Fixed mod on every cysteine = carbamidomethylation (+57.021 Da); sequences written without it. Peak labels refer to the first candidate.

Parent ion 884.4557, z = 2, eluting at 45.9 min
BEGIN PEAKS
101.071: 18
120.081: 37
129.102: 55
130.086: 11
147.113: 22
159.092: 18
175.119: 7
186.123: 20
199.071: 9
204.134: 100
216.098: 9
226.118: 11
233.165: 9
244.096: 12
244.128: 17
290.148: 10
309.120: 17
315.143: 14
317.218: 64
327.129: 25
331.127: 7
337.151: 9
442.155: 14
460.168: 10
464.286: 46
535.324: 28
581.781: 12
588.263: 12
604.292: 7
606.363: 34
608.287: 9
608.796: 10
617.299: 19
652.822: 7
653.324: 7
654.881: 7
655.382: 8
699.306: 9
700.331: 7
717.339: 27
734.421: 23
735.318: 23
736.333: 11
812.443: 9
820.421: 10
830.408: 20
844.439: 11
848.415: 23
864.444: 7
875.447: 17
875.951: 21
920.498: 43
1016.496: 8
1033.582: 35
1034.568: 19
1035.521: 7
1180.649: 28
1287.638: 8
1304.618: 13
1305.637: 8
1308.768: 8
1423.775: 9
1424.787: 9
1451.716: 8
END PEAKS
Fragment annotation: 147.113 is y1; 204.134 is y2; 317.218 is y3; 464.286 is y4; 535.324 is y5; 606.363 is y6; 734.421 is y7; 920.498 is y8; 1033.582 is y9; 1180.649 is y10; 654.881 is y11 2+; 1423.775 is y12; 460.168 is b4; 588.263 is b5; 848.415 is b7; 581.781 is b9 2+; 617.299 is b10 2+; 1304.618 is b11; 652.822 is b11 2+; 129.102 is y1-H2O; 130.086 is y1-NH3; 186.123 is y2-H2O; 199.071 is b2-H2O; 327.129 is b3-H2O; 442.155 is b4-H2O; 830.408 is b7-H2O; 608.287 is b10-H2O 2+; 717.339 is b12-H2O 2+; 820.421 is a7; 875.447 is p-H2O 2+; 875.951 is p-NH3 2+; 216.098 is internal SQ; 244.128 is internal DK; 290.148 is internal AAF; 315.143 is internal WQ; 331.127 is internal SQD; 101.071 is Q immonium; 120.081 is F immonium; 159.092 is W immonium; 653.324 is b11 2+ isotope; 655.382 is y11 2+ isotope; 1424.787 is y12 isotope
Rank 1: ESQDKFLWQAAFIGK
How sure: secure
Mods: none
Formula: C83H122N20O23
Precursor mass error: -1.3 ppm
Matched intensity: 81%
Bonds covered: 12 of 14

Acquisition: Experimental condition: run type: standard. Fragmentation technique: HCD. Sample: chemically synthesised peptides.